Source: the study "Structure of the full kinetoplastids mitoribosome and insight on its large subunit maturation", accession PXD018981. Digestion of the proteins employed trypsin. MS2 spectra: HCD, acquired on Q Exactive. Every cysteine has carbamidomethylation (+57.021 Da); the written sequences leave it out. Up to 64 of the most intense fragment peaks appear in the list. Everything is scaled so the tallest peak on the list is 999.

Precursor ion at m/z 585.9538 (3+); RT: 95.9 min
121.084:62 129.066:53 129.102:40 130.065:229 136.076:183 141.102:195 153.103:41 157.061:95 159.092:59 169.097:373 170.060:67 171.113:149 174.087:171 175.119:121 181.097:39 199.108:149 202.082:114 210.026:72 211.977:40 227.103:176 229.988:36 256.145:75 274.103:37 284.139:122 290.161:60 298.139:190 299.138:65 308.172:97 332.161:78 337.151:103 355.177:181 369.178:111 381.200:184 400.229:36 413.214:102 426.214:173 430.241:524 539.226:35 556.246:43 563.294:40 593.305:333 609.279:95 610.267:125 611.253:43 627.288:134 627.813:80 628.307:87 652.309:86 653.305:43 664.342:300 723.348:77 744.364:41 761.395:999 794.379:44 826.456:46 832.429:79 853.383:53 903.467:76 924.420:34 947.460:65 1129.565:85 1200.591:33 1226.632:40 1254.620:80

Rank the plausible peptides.
NSPWAAPEAAPAYPSAR
Est. probability: 99%

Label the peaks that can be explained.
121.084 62 n/a
129.066 53 n/a
129.102 40 n/a
130.065 229 n/a
136.076 183 immonium Y
141.102 195 internal AP-CO
153.103 41 n/a
157.061 95 n/a
159.092 59 immonium W
169.097 373 internal AP
170.060 67 n/a
171.113 149 n/a
174.087 171 a2
175.119 121 y1
181.097 39 n/a
199.108 149 internal PE-CO
202.082 114 b2
210.026 72 n/a
211.977 40 n/a
227.103 176 internal PE
229.988 36 n/a
256.145 75 internal PW-CO
274.103 37 n/a
284.139 122 internal PW
290.161 60 n/a
298.139 190 internal APE
299.138 65 b3
308.172 97 n/a
332.161 78 internal PAY
337.151 103 n/a
355.177 181 internal PWA
369.178 111 internal AAPE
381.200 184 y7++
400.229 36 n/a
413.214 102 y4-NH3
426.214 173 internal PWAA
430.241 524 y4
539.226 35 b5-NH3
556.246 43 b5
563.294 40 n/a
593.305 333 y5
609.279 95 b6-H2O
610.267 125 b6-NH3
611.253 43 n/a
627.288 134 b6
627.813 80 y13-NH3++
628.307 87 n/a
652.309 86 internal PWAAPE
653.305 43 n/a
664.342 300 y6
723.348 77 n/a
744.364 41 y7-NH3
761.395 999 y7
794.379 44 n/a
826.456 46 n/a
832.429 79 y8
853.383 53 b8
903.467 76 y9
924.420 34 b9
947.460 65 n/a
1129.565 85 y11
1200.591 33 y12
1226.632 40 n/a
1254.620 80 y13-NH3

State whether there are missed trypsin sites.
None were missed.

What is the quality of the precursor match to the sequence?
The theoretical value, m/z 585.9532, yields a relative error of +1.1 ppm.